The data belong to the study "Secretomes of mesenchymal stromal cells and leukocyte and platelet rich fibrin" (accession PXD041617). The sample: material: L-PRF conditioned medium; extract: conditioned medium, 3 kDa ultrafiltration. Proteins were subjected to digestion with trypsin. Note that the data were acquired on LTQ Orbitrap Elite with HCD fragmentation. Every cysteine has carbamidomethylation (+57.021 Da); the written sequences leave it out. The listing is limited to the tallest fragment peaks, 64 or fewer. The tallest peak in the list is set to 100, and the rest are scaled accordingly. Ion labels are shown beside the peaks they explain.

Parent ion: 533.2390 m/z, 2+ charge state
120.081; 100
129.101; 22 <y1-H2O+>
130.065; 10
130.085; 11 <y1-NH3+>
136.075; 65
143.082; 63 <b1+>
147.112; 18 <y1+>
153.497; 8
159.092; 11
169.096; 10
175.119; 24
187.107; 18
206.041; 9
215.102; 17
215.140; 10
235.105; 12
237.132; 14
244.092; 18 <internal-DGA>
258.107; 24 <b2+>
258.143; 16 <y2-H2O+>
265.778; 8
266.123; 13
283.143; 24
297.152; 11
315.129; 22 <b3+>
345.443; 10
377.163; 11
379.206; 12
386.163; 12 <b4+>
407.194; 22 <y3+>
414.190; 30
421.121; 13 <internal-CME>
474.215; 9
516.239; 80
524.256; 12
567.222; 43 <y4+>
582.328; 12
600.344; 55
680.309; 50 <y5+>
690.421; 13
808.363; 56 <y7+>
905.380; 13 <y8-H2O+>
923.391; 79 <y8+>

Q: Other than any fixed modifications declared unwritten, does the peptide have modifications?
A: Yes, this peptide has carbamylation on the N-terminus.

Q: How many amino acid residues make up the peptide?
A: A total of 9 residues.

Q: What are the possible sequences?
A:
1. [Carbamyl]-VDGALCMEK - 85%

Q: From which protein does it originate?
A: Hemopexin (HPX, P02790), residues 403 to 411.

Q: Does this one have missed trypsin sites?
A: No missed sites.

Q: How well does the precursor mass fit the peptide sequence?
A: Theoretical m/z = 533.2388, thus error = +0.4 ppm.